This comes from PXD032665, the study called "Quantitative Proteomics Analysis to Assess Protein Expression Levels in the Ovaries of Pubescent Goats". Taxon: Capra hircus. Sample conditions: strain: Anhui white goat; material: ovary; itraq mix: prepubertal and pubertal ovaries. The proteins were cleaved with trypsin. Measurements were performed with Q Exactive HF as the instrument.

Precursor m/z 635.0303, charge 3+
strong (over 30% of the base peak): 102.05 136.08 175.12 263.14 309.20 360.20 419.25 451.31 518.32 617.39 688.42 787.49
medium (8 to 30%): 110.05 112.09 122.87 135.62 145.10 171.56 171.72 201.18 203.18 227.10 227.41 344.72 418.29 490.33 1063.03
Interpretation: (itraq8)-NVVAVLEEFM(ox)K(itraq8) (confidence 99%)
Modified residues: an iTRAQ 8-plex tag on the N-terminus, oxidation on M10 and an iTRAQ 8-plex tag on K11 | Theoretical neutral mass: 1902.0746 Da | Bonds covered: 6 of 10 | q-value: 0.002 | Stretches of unproven order: L6-M10
Labelled peaks:
y1	451.31
b1	419.25
b2	518.32
b3	617.39
b4	688.42
b5	787.49
a2	490.33
imm E	102.05